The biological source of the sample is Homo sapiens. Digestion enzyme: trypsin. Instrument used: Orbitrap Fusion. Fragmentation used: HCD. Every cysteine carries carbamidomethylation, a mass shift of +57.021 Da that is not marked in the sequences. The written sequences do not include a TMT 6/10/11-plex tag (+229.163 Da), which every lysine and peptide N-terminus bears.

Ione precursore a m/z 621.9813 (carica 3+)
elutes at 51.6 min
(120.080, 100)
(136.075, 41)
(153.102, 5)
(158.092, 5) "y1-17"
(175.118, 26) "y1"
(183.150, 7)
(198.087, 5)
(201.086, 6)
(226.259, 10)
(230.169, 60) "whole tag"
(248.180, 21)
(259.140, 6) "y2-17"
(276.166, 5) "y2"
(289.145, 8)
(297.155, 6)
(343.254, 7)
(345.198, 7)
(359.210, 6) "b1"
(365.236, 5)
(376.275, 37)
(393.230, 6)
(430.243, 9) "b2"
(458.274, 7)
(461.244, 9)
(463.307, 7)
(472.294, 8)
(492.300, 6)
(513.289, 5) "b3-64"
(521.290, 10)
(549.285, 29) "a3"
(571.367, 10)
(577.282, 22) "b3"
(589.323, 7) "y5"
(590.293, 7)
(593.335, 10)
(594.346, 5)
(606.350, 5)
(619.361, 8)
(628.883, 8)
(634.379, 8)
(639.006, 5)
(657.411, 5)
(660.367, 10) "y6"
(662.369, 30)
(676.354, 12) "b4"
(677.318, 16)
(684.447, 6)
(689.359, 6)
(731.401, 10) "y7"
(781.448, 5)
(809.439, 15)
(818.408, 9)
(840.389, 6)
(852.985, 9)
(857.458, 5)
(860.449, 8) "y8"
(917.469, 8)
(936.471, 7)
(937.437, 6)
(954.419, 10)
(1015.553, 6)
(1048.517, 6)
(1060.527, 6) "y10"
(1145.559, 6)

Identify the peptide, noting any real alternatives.
EAM[+15.9949]VQAEEAAAEITR
Certainty: 99%